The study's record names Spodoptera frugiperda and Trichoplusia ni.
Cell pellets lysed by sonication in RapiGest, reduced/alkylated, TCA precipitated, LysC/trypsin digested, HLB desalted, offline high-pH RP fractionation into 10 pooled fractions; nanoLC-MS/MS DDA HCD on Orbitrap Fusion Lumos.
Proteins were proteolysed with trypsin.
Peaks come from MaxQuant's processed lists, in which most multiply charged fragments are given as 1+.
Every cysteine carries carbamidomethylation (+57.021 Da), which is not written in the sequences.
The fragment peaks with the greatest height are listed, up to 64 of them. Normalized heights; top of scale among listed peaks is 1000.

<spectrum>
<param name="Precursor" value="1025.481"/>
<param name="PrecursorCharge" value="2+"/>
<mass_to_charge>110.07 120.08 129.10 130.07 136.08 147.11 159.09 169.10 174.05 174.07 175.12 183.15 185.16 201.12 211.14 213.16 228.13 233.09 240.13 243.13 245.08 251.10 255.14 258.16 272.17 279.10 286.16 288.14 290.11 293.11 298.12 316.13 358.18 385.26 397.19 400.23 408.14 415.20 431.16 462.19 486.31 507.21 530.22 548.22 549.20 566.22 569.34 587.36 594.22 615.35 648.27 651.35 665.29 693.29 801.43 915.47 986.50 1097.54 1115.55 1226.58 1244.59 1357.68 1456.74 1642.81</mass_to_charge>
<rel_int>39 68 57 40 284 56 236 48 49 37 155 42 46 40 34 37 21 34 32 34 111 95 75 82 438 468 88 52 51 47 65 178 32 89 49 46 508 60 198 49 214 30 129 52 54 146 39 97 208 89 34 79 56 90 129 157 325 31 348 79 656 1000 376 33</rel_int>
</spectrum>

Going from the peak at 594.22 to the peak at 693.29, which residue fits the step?
The gap comes to 99.07. The residue that fits is valine (V), residue mass 99.07.

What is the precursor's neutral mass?
The m/z less the proton mass (1.00728), all multiplied by 2, is 2048.947 Da.

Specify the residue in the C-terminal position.
It is arginine (R).

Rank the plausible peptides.
YDEWVIEEANWETLPR
Estimated confidence: high

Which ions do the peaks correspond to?
mz,ion
136.08,Y immonium
159.09,W immonium
175.12,y1
183.15,int. LP-CO
185.16,int. VI-CO
211.14,int. LP
213.16,int. VI
243.13,int. IE
245.08,int. DE
251.10,a2
255.14,y2-NH3
272.17,y2
279.10,b2
286.16,int. WV
288.14,int. EW-CO
316.13,int. EW
385.26,y3
397.19,int. EWV-H2O
408.14,b3
415.20,int. EWV
431.16,int. DEW
486.31,y4
530.22,int. DEWV
566.22,a4
594.22,b4
615.35,y5
693.29,b5
801.43,y6
915.47,y7
986.50,y8
1097.54,y9-H2O
1115.55,y9
1226.58,y10-H2O
1244.59,y10
1357.68,y11
1456.74,y12
1642.81,y13

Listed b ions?
b2, b3, b4 and b5.